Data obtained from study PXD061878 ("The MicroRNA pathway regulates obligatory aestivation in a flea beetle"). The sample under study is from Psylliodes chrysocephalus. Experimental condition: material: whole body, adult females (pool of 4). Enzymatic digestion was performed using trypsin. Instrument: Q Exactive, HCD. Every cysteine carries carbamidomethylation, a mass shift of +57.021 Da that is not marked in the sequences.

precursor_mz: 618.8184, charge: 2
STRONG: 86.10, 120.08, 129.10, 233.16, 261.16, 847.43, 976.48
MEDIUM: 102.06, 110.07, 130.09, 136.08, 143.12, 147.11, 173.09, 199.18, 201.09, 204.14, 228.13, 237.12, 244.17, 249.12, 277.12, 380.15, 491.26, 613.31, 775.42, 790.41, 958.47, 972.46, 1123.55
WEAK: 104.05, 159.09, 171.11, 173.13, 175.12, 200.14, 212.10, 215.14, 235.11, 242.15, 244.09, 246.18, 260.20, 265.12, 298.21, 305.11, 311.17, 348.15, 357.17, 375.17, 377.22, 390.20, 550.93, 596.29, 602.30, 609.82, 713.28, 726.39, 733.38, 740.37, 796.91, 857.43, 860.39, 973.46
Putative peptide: LFEGGLENMVK
ID confidence: almost certain
Calculated mass: 1235.6220 Da | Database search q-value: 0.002 | Protein: Troponin T (PSYICH_LOCUS3557, A0A9P0CMD6) | Protein positions: 284-294 | Measured neutral mass: 1235.622 Da | Cleavage: one end was not made by the enzyme
Annotated peaks: 147.11 y1, 246.18 y2, 377.22 y3, 491.26 y4, 733.38 y6, 790.41 y7, 847.43 y8, 976.48 y9, 1123.55 y10, 261.16 b2, 390.20 b3, 129.10 y1-18, 130.09 y1-17, 602.30 y5-18, 958.47 y9-18, 233.16 a2, 143.12 internal GL-28, 171.11 internal GL, 228.13 internal GGL, 244.09 internal EN, 249.12 internal FE-28, 277.12 internal FE, 357.17 internal LEN, 86.10 immonium L/I, 102.06 immonium E, 104.05 immonium M, 120.08 immonium F